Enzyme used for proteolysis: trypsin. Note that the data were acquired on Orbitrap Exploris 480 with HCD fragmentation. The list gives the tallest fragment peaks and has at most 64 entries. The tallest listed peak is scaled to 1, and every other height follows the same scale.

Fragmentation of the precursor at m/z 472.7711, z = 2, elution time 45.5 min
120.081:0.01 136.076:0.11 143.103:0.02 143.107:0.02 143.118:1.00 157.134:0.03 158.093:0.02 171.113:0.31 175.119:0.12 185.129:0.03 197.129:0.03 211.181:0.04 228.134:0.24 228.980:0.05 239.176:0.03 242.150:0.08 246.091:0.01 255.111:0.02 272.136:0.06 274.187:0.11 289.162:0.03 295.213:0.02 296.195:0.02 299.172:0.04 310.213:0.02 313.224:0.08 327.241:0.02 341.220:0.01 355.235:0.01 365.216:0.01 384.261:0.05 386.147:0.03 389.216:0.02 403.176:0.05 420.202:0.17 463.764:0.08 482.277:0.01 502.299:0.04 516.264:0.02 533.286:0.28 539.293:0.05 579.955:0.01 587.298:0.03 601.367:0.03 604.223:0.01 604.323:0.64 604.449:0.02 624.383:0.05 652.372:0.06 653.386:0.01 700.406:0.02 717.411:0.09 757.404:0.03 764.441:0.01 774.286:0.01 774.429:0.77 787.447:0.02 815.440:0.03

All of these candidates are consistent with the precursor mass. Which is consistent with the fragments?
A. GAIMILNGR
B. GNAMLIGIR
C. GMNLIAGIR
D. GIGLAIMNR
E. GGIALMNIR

Best fit: D
Count the b and y ions that match: 2 for A, 1 for B, 1 for C, 10 for D and 5 for E.

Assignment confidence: firm
Fragment assignments: y1+ at 175.119, y2+ at 289.162, y3+ at 420.202, y4+ at 533.286, y5+ at 604.323, y6+ at 717.411, y7+ at 774.429, b2+ at 171.113, b3+ at 228.134, b4+ at 341.220, y1-NH3+ at 158.093, y2-NH3+ at 272.136, y3-NH3+ at 403.176, y4-NH3+ at 516.264, y5-NH3+ at 587.298, y7-NH3+ at 757.404, a2+ at 143.118, a4+ at 313.224, precursor-H2O++ at 463.764, internal-LA-CO at 157.134, internal-LA at 185.129, internal-GLA at 242.150, internal-MN at 246.091, internal-IGLA at 355.235
Apparently also in the isolation window: VRPEGLYVLDVR (3+), giving y2+ at 274.187, y3+ at 389.216, y4+ at 502.299, b5+ at 539.293, y5+ at 601.367, b7+ at 815.440